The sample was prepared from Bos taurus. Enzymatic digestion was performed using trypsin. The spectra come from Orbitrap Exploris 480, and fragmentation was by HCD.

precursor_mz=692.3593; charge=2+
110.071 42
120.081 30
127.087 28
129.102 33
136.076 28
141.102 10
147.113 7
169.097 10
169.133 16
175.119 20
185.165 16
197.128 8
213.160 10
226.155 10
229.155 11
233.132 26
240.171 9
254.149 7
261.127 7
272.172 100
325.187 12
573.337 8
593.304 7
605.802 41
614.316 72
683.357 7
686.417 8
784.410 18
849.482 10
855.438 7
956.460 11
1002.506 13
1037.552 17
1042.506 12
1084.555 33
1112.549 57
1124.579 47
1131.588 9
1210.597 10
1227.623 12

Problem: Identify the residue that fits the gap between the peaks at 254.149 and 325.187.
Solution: Taking the difference yields 71.038, in agreement with alanine (A), residue mass 71.037.

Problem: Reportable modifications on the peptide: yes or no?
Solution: None.

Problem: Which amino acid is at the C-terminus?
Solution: The residue is arginine (R).

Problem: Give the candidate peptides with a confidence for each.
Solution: GVPAGSNPFREPR
Assignment confidence: confident

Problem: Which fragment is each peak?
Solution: y2 (272.172) | y11²⁺ (614.316) | b11 (1112.549) | y11-NH3²⁺ (605.802) | a11 (1084.555) | a2 (129.102) | imm. F (120.081) | y1 (175.119) | y6-NH3 (784.410) | internal-VP-CO (169.133) | y8 (1002.506) | y9-NH3 (1042.506) | y11 (1227.623) | b4 (325.187) | y11-NH3 (1210.597) | internal-PA-CO (141.102) | internal-PA (169.097) | a3 (226.155) | internal-VP (197.128) | p-H2O²⁺ (683.357) | b3 (254.149)

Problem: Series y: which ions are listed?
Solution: y1, y2, y8 and y11.

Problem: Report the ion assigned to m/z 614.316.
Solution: m/z: 614.316 | Ion: y11²⁺ | Description: the last 11 residues (PAGSNPFREPR), charge 2+

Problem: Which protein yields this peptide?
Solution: Guanine nucleotide-binding protein subunit gamma (GNG10, Q3SZ98), residues 51 to 63.

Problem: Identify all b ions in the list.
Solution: b3, b4 and b11.